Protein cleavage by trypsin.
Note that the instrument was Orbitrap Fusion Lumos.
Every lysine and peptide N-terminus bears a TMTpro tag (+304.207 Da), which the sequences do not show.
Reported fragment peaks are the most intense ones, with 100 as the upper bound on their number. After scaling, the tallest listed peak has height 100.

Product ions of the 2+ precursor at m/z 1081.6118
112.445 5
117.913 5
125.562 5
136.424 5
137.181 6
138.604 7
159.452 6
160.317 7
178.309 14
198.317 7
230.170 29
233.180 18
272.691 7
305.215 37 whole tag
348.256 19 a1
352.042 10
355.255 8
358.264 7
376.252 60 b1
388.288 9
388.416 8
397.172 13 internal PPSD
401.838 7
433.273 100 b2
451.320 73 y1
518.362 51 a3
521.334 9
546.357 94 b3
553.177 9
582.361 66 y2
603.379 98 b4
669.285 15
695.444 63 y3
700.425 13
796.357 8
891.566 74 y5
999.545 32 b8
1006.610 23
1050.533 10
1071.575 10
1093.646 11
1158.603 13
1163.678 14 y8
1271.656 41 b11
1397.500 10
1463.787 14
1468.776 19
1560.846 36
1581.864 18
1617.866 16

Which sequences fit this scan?
AGIGPPSDASNPVLMK (prob. 0.99)

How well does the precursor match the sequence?
Theoretical m/z = 1081.6104, thus error = +1.3 ppm.

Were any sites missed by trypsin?
Missed sites: 0.

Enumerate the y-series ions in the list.
y1, y2, y3, y5 and y8.

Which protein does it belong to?
Titin (Ttn, A2ASS6), residues 22441 to 22456.